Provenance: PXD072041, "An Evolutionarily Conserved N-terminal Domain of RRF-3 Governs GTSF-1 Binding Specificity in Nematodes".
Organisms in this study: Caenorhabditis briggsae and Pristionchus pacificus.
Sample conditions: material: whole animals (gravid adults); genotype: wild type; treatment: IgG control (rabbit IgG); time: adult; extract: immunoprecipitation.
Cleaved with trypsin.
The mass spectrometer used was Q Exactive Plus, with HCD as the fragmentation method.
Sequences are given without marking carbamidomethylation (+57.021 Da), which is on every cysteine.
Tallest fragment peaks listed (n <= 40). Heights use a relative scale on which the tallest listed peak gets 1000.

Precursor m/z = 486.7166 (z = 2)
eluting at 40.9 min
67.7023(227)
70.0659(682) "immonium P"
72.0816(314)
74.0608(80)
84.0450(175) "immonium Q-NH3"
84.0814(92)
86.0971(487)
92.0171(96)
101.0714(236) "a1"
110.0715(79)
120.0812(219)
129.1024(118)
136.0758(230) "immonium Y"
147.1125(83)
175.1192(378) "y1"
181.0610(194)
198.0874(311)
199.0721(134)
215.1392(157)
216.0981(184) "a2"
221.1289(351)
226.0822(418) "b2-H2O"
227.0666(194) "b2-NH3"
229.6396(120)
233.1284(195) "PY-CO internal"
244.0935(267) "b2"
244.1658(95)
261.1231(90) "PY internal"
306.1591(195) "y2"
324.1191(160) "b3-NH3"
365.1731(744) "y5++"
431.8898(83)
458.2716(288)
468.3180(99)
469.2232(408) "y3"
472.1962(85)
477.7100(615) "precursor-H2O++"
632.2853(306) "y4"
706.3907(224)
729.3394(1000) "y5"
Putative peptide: QDPYYMR (confidence 99%)
Formula: C43H61N11O13S
Precursor error: +1.6 ppm
Bonds covered: 5 of 6
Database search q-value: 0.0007